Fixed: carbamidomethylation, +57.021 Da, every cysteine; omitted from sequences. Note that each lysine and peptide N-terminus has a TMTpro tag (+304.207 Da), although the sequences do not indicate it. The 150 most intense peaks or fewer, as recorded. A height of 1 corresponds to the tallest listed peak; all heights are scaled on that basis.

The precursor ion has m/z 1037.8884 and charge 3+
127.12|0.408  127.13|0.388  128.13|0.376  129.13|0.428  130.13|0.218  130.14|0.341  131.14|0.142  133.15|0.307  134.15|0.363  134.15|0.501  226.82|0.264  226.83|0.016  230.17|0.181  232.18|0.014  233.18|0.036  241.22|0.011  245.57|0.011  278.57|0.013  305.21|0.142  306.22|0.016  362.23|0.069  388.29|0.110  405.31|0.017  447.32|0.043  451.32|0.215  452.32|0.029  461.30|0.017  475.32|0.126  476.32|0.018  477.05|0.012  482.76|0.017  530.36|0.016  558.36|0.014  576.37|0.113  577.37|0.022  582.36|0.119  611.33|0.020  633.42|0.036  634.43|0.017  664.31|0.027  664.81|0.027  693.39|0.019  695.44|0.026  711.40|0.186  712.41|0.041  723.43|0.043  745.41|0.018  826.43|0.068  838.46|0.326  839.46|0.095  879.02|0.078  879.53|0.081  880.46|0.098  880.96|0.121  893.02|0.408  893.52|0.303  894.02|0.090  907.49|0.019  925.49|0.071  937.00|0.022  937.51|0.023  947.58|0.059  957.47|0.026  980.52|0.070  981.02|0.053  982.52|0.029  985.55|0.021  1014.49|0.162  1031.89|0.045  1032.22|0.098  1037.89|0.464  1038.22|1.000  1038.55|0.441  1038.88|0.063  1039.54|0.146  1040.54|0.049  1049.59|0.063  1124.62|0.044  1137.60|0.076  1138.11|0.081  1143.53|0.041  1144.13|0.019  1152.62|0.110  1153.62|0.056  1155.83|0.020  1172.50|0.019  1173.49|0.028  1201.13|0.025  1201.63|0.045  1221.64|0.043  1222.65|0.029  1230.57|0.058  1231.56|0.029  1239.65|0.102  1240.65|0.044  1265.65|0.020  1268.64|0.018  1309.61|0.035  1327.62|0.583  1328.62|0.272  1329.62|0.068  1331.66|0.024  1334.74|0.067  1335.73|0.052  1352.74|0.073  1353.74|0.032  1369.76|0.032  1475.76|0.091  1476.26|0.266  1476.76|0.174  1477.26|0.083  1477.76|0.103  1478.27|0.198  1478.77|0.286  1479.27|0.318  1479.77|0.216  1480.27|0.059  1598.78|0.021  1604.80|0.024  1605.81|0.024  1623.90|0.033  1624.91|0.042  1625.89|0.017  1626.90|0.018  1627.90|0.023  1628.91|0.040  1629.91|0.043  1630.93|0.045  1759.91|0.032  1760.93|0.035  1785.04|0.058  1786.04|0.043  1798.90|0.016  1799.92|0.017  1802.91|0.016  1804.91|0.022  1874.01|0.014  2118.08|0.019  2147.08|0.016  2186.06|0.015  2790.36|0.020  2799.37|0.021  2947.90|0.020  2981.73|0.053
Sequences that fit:
1. GLTFDSGGISIKPSEGMDEMK | 99%
Modifications: only the fixed ones
Formula: C117[13C]21H226N26[15N]6O43S2
Theoretical neutral mass: 3110.6450 Da
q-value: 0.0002
Observed mass: 3110.643 Da
Residues whose order the peaks leave open: none
Annotation:
451.32: y1
582.36: y2
711.40: y3
826.43: y4
957.47: y5
1014.49: y6
1143.53: y7
1230.57: y8
1327.62: y9
664.31: y9^2
1759.91: y10
880.46: y10^2
937.00: y11^2
980.52: y12^2
1137.60: y16^2
1268.64: y18^2
362.23: b1
475.32: b2
576.37: b3
723.43: b4
838.46: b5
925.49: b6
982.52: b7
1039.54: b8
1152.62: b9
1239.65: b10
1352.74: b11
1785.04: b12
893.02: b12^2
1049.59: b15^2
1201.13: b18^2
1265.65: b19^2
693.39: y3-H2O
1309.61: y9-H2O
558.36: b3-H2O
907.49: b6-H2O
1221.64: b10-H2O
447.32: a2
695.44: a4
1124.62: a9
1031.89: p-H2O^3
1032.22: p-NH3^3
1037.89: p^3
530.36: internal-KP
633.42: internal-SIK
305.21: tag ion
127.12: reporter ion
127.13: reporter ion
128.13: reporter ion
129.13: reporter ion
130.13: reporter ion
130.14: reporter ion
131.14: reporter ion
133.15: reporter ion
134.15: reporter ion
134.15: reporter ion
306.22: tag ion M+1
452.32: y1 M+1
476.32: b2 M+1
577.37: b3 M+1
634.43: internal-SIK M+1
664.81: y9^2 M+1
712.41: y3 M+1
839.46: b5 M+1
880.96: y10^2 M+1
893.52: b12^2 M+1
894.02: b12^2 M+2
937.51: y11^2 M+1
981.02: y12^2 M+1
1038.22: p^3 M+1
1038.55: p^3 M+2
1038.88: p^3 M+3
1040.54: b8 M+1
1138.11: y16^2 M+1
1153.62: b9 M+1
1201.63: b18^2 M+1
1222.65: b10-H2O M+1
1231.56: y8 M+1
1240.65: b10 M+1
1328.62: y9 M+1
1329.62: y9 M+2
1353.74: b11 M+1
1760.93: y10 M+1
1786.04: b12 M+1

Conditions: Peptides were produced with trypsin as the protease. What were the spectra measured on? Orbitrap Fusion Lumos.